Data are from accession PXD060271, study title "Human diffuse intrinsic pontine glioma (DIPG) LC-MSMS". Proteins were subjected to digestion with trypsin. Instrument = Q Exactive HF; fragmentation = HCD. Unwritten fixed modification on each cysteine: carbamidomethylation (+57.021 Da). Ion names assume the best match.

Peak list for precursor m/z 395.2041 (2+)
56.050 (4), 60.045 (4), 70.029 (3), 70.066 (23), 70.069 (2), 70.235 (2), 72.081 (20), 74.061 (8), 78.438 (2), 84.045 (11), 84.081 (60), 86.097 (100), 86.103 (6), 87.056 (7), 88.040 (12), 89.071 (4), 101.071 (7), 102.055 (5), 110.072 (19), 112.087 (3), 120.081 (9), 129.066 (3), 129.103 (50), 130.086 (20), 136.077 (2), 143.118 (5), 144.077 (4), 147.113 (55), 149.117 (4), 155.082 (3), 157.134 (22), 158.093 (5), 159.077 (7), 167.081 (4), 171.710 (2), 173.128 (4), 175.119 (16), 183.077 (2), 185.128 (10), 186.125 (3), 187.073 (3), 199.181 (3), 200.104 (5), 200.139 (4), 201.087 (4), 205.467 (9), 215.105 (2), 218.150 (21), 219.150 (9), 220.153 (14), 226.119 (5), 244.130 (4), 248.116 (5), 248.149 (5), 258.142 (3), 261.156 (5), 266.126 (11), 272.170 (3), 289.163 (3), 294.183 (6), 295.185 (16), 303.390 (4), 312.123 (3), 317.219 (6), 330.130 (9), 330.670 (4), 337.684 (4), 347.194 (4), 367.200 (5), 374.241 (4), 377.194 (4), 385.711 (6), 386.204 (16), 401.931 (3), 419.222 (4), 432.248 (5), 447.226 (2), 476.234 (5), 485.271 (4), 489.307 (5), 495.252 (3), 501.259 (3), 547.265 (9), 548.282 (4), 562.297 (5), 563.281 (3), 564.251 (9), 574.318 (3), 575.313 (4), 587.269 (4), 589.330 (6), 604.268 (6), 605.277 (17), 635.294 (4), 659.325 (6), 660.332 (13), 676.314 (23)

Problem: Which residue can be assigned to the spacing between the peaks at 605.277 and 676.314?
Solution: Observed 71.037, residue mass 71.037, matched to alanine (A).

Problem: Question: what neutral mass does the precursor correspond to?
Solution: The calculation (m/z − 1.00728) × 2 returns 788.394 Da.

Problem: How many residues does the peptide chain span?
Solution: 7 residues long.

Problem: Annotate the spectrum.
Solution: 147.113 = y1; 218.150 = y2; 347.194 = y3; 476.234 = y4; 605.277 = y5; 676.314 = y6; 185.128 = b2; 129.103 = y1-H2O; 130.086 = y1-NH3; 200.139 = y2-H2O; 587.269 = y5-H2O; 157.134 = a2; 330.130 = int. AEE; 84.045 = immonium E-H2O; 84.081 = immonium K-NH3; 86.097 = immonium L/I; 102.055 = immonium E

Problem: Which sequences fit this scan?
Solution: IAEEEAK
Estimated probability: 99%